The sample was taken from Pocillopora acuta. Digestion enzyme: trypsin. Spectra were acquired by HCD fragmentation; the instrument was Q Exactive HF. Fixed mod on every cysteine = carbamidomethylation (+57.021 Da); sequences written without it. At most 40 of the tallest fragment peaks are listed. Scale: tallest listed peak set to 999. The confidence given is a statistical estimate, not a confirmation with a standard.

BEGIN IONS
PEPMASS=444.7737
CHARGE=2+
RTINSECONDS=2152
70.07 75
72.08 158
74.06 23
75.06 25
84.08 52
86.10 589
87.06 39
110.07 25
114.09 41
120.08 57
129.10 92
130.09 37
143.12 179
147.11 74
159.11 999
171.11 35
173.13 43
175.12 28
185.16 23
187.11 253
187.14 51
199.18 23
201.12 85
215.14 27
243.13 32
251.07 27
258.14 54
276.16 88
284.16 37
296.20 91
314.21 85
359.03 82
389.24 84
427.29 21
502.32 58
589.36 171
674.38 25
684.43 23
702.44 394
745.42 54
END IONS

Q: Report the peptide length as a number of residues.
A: Residues: 8.

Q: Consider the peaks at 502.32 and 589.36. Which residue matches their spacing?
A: Gap: 87.04 | Match: serine (S) | Residue mass: 87.03

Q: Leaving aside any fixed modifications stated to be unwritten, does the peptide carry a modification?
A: No, nothing to report.

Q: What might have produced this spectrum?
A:
- SVLSLLEK	99%

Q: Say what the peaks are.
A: 72.08 = Imm-V, 84.08 = Imm-K-NH3, 86.10 = Imm-L/I, 129.10 = y1-H2O, 130.09 = y1-NH3, 147.11 = y1, 159.11 = a2, 173.13 = int. LS-CO, 187.11 = b2, 201.12 = int. LS, 215.14 = int. LE-CO, 243.13 = int. LE, 258.14 = y2-H2O, 276.16 = y2, 296.20 = int. LSL-H2O, 314.21 = int. LSL, 389.24 = y3, 427.29 = int. LSLL, 502.32 = y4, 589.36 = y5, 684.43 = y6-H2O, 702.44 = y6

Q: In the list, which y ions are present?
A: y1, y2, y3, y4, y5 and y6.